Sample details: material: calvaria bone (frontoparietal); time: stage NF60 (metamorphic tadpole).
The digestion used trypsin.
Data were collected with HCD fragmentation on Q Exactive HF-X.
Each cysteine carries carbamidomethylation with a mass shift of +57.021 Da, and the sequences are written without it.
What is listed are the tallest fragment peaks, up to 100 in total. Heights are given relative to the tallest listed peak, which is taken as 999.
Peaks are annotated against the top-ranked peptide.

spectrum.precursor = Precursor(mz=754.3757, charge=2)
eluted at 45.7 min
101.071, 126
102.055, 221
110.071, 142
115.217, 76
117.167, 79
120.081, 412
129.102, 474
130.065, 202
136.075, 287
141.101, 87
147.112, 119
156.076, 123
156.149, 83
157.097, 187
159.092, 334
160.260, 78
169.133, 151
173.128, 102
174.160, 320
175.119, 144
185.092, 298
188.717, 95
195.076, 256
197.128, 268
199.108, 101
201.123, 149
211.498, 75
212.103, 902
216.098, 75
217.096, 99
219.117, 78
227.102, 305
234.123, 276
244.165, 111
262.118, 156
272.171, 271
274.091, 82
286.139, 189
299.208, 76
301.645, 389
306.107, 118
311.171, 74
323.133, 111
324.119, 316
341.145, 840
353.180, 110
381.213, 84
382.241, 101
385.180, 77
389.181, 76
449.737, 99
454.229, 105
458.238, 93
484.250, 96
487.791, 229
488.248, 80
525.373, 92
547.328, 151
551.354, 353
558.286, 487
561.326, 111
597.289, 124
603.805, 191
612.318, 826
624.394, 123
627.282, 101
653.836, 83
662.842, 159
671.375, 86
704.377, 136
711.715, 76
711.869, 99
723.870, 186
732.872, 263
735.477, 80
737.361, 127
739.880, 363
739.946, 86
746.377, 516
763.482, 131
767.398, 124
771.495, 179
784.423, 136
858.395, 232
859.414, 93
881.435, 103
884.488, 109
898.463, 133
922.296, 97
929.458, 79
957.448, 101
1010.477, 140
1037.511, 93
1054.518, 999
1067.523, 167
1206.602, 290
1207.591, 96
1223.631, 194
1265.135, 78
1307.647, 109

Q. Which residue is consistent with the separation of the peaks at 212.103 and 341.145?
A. It works out to 129.042, which fits glutamate (E) (residue mass 129.043).

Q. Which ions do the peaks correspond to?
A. 147.112 is y1, 381.213 is y3, 597.289 is y5, 858.395 is y7, 1054.518 is y9, 212.103 is b2, 341.145 is b3, 454.229 is b4, 129.102 is y1-H2O, 195.076 is b2-NH3, 323.133 is b3-H2O, 324.119 is b3-NH3, 746.377 is b7-H2O, 311.171 is internal PVN, 458.238 is internal PVNF, 102.055 is imm E, 120.081 is imm F

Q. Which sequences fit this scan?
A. NPEIPVNFSEFSK (confidence 99%)

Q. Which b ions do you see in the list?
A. b2, b3 and b4.

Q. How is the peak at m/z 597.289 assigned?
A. Peak m/z 597.289 -> y5: the last 5 residues (SEFSK), charge 1+.

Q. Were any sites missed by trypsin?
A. No site was missed.

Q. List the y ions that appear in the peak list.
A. y1, y3, y5, y7 and y9.